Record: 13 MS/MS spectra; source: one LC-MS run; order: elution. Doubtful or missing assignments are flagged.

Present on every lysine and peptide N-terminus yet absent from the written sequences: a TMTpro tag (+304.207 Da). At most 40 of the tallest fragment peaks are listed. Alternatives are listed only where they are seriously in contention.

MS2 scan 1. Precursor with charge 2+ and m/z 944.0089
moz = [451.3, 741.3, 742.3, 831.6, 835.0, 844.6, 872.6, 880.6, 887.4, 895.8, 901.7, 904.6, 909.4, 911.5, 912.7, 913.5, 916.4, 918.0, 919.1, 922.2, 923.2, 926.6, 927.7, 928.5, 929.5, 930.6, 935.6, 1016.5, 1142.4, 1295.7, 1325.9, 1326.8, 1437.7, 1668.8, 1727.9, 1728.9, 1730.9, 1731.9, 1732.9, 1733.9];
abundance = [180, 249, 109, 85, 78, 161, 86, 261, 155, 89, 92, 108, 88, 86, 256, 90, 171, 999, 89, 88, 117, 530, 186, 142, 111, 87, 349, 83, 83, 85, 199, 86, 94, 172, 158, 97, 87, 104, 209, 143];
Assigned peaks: 451.3 [y1] | 844.6 [a5] | 872.6 [b5] | 911.5 [b6-H2O] | 1016.5 [b7] | 1142.4 [b9-H2O]
Rank 1: MFTSTGSSGLYK
ID confidence: probable, 90%
Formula: C72[13C]14H137N15[15N]4O25S
Monoisotopic mass: 1886.0105 Da
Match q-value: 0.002
Residues the ladder does not order: M1-T5, G6-S7, S8-Y11

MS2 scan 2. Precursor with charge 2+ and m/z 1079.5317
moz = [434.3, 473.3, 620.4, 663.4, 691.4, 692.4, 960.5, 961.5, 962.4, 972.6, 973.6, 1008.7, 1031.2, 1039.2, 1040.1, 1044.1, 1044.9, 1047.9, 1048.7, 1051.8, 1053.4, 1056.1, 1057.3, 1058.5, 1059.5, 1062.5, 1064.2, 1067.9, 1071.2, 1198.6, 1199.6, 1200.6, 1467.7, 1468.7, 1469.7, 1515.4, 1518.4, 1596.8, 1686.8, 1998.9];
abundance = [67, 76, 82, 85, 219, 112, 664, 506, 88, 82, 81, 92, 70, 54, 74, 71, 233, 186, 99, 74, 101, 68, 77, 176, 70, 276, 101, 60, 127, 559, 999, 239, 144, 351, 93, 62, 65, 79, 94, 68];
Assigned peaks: 434.3 [b1] | 473.3 [y4] | 620.4 [b3] | 663.4 [a4] | 691.4 [b4] | 692.4 [b4 iso1] | 960.5 [b7] | 961.5 [b7 iso1] | 972.6 [y9] | 1198.6 [y11] | 1467.7 [y14]
Rank 1: EEGAPGDPEAALEDNLAR
ID confidence: probable, 90%
Formula: C84[13C]7H145N23[15N]2O35
Monoisotopic mass: 2157.0510 Da
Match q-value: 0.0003
Residues the ladder does not order: E2-G3, P5-D7, P8-E9, A10-D14, N15-R18

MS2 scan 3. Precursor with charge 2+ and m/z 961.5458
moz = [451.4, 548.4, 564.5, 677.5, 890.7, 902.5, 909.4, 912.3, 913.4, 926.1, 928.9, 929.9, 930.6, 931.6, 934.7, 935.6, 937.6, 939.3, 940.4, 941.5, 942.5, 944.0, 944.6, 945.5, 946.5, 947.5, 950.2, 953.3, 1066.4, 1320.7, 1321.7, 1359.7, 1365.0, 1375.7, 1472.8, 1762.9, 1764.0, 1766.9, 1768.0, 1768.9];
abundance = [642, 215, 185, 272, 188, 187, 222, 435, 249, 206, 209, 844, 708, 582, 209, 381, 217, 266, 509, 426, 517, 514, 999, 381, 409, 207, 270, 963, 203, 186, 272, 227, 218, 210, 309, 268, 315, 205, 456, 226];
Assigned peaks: 451.4 [y1] | 564.5 [y2]
Rank 1: DVQTYYGQVLK
ID confidence: uncertain, 60%
Lower-ranked matches: QAPSTEGPRELK as its M+1 isotope - outside chance, 5%

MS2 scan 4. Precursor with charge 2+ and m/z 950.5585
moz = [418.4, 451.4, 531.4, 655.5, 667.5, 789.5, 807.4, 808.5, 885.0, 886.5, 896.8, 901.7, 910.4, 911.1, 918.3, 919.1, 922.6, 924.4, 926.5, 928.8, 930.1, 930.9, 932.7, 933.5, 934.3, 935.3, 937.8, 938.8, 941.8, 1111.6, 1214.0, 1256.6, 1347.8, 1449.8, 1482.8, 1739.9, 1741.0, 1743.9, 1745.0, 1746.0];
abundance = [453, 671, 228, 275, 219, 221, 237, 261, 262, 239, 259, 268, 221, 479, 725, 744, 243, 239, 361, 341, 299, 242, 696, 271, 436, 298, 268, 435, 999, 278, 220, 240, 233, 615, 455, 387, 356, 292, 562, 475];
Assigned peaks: 418.4 [b1] | 451.4 [y1] | 655.5 [y3] | 789.5 [b5] | 886.5 [b6-NH3] | 941.8 [precursor-H2O++] | 1111.6 [y7] | 1449.8 [b11] | 1482.8 [y11]
Rank 1: LQSGVNTLQGFK
ID confidence: probable, 90%
Formula: C73[13C]14H144N18[15N]4O24
Monoisotopic mass: 1899.1075 Da
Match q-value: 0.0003
Residues the ladder does not order: Q2-V5, N6-Q9, G10-F11

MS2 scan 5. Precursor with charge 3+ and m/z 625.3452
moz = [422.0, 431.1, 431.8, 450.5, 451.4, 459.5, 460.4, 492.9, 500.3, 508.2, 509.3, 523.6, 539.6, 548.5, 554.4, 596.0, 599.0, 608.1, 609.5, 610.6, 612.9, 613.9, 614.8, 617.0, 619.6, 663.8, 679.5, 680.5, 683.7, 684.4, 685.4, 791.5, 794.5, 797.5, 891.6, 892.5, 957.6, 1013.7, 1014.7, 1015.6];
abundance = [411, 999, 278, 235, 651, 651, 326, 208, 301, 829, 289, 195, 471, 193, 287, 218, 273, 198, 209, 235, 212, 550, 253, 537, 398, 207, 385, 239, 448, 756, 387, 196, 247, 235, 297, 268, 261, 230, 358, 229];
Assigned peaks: 500.3 [y4] | 539.6 [b6++] | 596.0 [b7++] | 619.6 [precursor-H2O+++] | 679.5 [b3] | 684.4 [y6] | 685.4 [y6 iso1] | 797.5 [y7] | 891.6 [b5]
Rank 1: FINPDWIALHTSR
ID confidence: probable, 90%
Formula: C81[13C]7H133N21[15N]2O22
Monoisotopic mass: 1873.0171 Da
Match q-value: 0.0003
Residues the ladder does not order: F1-N3, P4-D5, A8-L9, H10-R13

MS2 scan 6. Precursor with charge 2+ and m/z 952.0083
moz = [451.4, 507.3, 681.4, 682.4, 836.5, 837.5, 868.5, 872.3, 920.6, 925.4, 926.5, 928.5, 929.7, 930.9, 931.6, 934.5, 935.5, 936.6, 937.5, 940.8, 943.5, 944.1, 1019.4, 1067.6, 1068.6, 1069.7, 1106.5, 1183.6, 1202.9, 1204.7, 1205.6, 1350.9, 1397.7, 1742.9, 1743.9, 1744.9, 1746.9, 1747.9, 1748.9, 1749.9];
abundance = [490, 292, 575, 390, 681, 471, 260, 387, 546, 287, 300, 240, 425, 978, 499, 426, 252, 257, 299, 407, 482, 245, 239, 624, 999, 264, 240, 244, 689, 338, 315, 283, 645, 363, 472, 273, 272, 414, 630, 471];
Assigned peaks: 507.3 [b2] | 681.4 [y5] | 836.5 [b5] | 837.5 [b5 iso1] | 937.5 [b6] | 943.5 [precursor-H2O++] | 1067.6 [y9] | 1204.7 [b9-H2O] | 1205.6 [b9-H2O iso1]
Rank 1: SDTIDTVSVPYVFR
ID confidence: probable, 90%
Formula: C80[13C]7H136N18[15N]2O27
Monoisotopic mass: 1902.0059 Da
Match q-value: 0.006
Residues the ladder does not order: S1-D2, T3-D5, V7-V9, P10-R14

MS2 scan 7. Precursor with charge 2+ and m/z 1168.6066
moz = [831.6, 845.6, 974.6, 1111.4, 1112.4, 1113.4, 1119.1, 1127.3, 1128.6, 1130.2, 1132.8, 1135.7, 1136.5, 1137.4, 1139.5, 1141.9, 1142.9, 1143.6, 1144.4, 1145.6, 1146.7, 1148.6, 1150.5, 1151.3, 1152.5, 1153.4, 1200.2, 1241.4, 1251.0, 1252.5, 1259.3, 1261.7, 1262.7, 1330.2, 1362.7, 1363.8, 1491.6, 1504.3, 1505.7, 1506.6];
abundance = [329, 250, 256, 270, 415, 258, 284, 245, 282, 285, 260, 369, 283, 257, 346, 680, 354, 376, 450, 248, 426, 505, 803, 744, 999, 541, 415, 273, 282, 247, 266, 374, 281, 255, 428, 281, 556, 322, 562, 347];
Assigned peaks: 831.6 [y7 or y15++] | 845.6 [b6] | 974.6 [b7] | 1132.8 [b9] | 1261.7 [y11] | 1262.7 [y11 iso1] | 1362.7 [y12] | 1363.8 [y12 iso1] | 1491.6 [y13] | 1505.7 [b12] | 1506.6 [b12 iso1]
Rank 1: AVAEAVETGEEDVIMEALR
ID confidence: probable, 90%
Formula: C93[13C]7H167N23[15N]2O36S
Monoisotopic mass: 2335.1902 Da
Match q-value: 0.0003
Residues the ladder does not order: A1-V6, E10-D12, V13-R19

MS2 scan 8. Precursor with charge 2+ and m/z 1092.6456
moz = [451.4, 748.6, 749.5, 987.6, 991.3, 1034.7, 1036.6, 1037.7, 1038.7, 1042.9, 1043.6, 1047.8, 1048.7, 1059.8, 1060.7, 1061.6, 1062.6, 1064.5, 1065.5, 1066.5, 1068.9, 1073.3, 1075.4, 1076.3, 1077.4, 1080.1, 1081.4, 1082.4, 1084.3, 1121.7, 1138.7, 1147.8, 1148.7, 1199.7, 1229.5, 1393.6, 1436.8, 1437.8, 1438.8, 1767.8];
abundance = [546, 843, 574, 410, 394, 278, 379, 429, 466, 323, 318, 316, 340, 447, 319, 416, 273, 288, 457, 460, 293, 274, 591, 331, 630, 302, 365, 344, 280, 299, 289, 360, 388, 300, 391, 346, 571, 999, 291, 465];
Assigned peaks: 451.4 [y1] | 748.6 [y4] | 987.6 [b6-H2O] | 1064.5 [y7] | 1393.6 [y10] | 1436.8 [b10]
Rank 1: IFLITLDNSDPSLK
ID confidence: probable, 90%
Formula: C88[13C]14H168N18[15N]4O29
Monoisotopic mass: 2183.2699 Da
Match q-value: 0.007
Residues the ladder does not order: I1-I4, T5-D7, N8-D10, P11-L13

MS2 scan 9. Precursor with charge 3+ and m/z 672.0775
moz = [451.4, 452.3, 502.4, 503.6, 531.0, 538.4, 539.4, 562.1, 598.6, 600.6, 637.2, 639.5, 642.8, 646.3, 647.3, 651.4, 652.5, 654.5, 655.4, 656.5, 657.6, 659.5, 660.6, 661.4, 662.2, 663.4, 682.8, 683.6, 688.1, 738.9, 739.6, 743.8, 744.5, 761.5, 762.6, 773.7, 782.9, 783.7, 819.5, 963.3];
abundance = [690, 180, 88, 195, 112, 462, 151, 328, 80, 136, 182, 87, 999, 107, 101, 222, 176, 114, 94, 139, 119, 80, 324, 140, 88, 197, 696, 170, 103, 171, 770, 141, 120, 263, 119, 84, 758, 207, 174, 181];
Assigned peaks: 451.4 [y1] | 452.3 [y1 iso1] | 503.6 [b7-H2O++] | 538.4 [y2] | 539.4 [y2 iso1] | 562.1 [b8++] | 651.4 [y3] | 660.6 [y9++] | 682.8 [b10++] | 738.9 [b11++] | 773.7 [b12-H2O++] | 782.9 [b12++]
Rank 1: TFAAQSLVQLLSK
ID confidence: probable, 90%
Formula: C80[13C]14H158N18[15N]4O25
Monoisotopic mass: 2013.2120 Da
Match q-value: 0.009
Residues the ladder does not order: T1-A4, Q5-V8, Q9-L10

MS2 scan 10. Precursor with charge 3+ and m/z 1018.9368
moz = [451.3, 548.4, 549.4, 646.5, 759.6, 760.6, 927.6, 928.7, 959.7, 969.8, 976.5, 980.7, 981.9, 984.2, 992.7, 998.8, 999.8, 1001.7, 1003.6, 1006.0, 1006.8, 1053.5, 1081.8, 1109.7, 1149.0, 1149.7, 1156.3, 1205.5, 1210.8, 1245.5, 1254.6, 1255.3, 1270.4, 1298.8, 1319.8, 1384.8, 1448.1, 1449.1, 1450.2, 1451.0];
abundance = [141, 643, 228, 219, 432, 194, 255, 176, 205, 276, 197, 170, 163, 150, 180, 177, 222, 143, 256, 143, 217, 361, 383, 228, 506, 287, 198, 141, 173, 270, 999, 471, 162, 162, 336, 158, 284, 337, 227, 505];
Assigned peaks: 451.3 [y1] | 548.4 [y2] | 549.4 [y2 iso1] | 646.5 [b3] | 759.6 [b4] | 760.6 [b4 iso1] | 927.6 [b6] | 928.7 [b6 iso1] | 980.7 [y3 or y12++] | 1081.8 [y4] | 1149.0 [y16++] | 1205.5 [y17++] | 1210.8 [y5] | 1245.5 [b18-H2O++] | 1254.6 [b18++] | 1384.8 [y7]
Rank 1: IVELPAPADFLSLSSETKPK
ID confidence: probable, 90%
Formula: C122[13C]21H235N25[15N]6O40
Monoisotopic mass: 3053.7834 Da
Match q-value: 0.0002
Residues the ladder does not order: I1-E3, P5-A6, P7-L13, T17-K18

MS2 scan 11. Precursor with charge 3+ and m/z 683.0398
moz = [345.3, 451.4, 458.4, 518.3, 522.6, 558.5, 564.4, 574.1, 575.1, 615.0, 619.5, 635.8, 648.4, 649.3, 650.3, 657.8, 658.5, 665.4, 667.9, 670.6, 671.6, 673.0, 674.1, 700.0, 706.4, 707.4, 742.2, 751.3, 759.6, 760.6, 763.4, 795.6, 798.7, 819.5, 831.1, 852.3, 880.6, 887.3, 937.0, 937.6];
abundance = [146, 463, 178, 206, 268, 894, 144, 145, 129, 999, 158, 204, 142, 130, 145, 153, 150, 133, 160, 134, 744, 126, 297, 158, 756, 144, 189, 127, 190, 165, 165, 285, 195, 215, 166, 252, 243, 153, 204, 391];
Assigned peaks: 558.5 [b8++] | 615.0 [b9++] | 671.6 [b10++] | 700.0 [b11++] | 706.4 [y6] | 707.4 [y6 iso1] | 819.5 [y7] | 831.1 [b13++] | 937.0 [b15++]
Rank 1: EPAAEIEALLGM(+15.99)DLVR
ID confidence: probable, 90%
Formula: C83[13C]7H152N20[15N]2O29S
Monoisotopic mass: 2046.0992 Da
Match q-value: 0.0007
Residues the ladder does not order: E1-A8, M12-D13, L14-V15

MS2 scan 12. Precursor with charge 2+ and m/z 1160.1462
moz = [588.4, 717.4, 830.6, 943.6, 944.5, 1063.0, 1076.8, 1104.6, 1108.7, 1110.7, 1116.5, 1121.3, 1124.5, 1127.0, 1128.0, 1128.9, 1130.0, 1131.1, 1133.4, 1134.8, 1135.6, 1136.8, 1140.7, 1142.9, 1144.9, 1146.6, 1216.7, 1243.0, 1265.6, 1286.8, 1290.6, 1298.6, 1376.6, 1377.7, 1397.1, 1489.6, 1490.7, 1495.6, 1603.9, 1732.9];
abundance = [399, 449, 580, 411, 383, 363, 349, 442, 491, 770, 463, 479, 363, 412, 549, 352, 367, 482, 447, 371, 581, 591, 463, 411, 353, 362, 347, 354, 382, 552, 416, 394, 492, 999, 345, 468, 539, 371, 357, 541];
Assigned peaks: 588.4 [b3] | 717.4 [b4] | 830.6 [b5] | 943.6 [b6] | 1104.6 [y9] | 1286.8 [b10] | 1376.6 [y12] | 1489.6 [y13] | 1490.7 [y13 iso1]
Rank 1: GLIEIISNAAEYENIPIR
ID confidence: probable, 90%
Formula: C98[13C]7H172N24[15N]2O32
Monoisotopic mass: 2318.2807 Da
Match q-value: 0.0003
Residues the ladder does not order: G1-I3, S7-A9, E11-R18

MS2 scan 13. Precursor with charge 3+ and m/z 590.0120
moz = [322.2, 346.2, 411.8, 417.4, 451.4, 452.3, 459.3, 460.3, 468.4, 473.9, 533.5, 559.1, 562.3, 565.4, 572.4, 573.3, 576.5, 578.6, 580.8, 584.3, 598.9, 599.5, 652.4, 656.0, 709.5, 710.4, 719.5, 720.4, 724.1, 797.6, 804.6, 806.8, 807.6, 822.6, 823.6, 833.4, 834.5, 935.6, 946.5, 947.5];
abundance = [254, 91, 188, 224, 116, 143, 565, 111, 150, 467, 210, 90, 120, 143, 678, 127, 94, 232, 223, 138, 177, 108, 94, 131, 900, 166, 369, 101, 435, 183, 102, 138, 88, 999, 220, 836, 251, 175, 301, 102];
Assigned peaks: 322.2 [y2] | 417.4 [y6++] | 452.3 [b1] | 459.3 [y3] | 460.3 [y3 iso1] | 468.4 [b6++] | 473.9 [y7++] | 559.1 [y9++] | 565.4 [b2] | 572.4 [y4] | 573.3 [y4 iso1] | 584.3 [precursor-H2O+++] | 598.9 [b8++] | 652.4 [b3] | 709.5 [b4] | 710.4 [b4 iso1] | 719.5 [y5] | 720.4 [y5 iso1] | 724.1 [b10++] | 797.6 [b11++] | 822.6 [b5] | 823.6 [b5 iso1] | 833.4 [y6] | 834.5 [y6 iso1] | 935.6 [b6] | 946.5 [y7] | 947.5 [y7 iso1]
Rank 1: FLSGIINFIHFR
ID confidence: secure, 99%
Formula: C80[13C]7H131N19[15N]2O18
Monoisotopic mass: 1767.0157 Da
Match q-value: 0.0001
Residues the ladder does not order: none

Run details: The sample under study is from Homo sapiens. Sample details: strain: HEK293T; material: cultured cells; extract: AHA-labelled newly synthesized proteins, streptavidin enrichment. Digested with trypsin. Fragmentation by CID; spectra measured on Orbitrap Fusion Lumos. Fragments were measured at unit resolution, so match them within 0.5 m/z.